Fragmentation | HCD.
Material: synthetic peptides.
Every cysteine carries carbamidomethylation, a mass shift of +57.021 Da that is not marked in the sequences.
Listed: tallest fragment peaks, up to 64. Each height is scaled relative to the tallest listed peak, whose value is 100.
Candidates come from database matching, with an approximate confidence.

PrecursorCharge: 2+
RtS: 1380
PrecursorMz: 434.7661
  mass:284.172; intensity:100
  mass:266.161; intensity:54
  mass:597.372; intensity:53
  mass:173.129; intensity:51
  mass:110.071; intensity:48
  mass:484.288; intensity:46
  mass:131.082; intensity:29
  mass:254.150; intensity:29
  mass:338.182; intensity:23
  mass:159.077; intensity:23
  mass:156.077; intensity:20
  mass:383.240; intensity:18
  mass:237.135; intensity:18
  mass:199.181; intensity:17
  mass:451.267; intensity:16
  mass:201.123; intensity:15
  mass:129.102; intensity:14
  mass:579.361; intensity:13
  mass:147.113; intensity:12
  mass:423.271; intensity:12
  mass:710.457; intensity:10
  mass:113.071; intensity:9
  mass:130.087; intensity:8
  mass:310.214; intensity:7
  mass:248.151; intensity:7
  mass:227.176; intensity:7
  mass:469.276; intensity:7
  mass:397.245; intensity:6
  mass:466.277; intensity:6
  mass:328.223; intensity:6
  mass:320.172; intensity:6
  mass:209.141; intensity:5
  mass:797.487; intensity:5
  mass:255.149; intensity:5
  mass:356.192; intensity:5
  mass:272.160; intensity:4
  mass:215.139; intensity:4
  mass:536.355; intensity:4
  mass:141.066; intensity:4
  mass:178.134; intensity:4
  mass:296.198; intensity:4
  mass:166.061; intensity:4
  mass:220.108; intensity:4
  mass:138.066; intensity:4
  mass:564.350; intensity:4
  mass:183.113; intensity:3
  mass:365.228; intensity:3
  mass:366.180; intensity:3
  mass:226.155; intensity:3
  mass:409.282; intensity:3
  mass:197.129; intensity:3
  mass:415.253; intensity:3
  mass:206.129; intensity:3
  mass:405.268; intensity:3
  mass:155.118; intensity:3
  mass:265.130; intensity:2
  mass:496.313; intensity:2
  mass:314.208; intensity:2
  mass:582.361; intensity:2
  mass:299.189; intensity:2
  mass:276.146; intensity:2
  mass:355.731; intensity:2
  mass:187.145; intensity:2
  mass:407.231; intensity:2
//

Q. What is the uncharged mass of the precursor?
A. Computed: 867.518 Da. Method: (m/z − 1.00728) × 2.

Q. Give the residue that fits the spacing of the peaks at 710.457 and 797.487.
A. Observed difference: 87.030. Matching residue: serine (S). Residue mass: 87.032.

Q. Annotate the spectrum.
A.
- 147.113: y1 +K
- 284.172: y2 +H
- 383.240: y3 +V
- 484.288: y4 +T
- 597.372: y5 +L
- 299.189: y5++
- 710.457: y6 +L
- 355.731: y6++
- 797.487: y7 +S
- 159.077: b2 +AS
- 272.160: b3 +L
- 129.102: y1-H2O
- 130.087: y1-NH3
- 266.161: y2-H2O
- 365.228: y3-H2O
- 466.277: y4-H2O
- 579.361: y5-H2O
- 141.066: b2-H2O
- 254.150: b3-H2O
- 131.082: a2
- 173.129: internal SL-CO
- 183.113: internal SL-H2O
- 187.145: internal LT-CO
- 197.129: internal LT-H2O
- 199.181: internal LL-CO
- 201.123: internal SL
- 209.141: internal VH-CO
- 215.139: internal LT
- 227.176: internal LL
- 237.135: internal VH
- 296.198: internal SLL-H2O
- 310.214: internal LLT-H2O
- 314.208: internal SLL
- 320.172: internal TVH-H2O
- 328.223: internal LLT
- 338.182: internal TVH
- 415.253: internal SLLT
- 451.267: internal LTVH
- 110.071: immonium H

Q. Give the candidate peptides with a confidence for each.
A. ASLLTVHK - 99%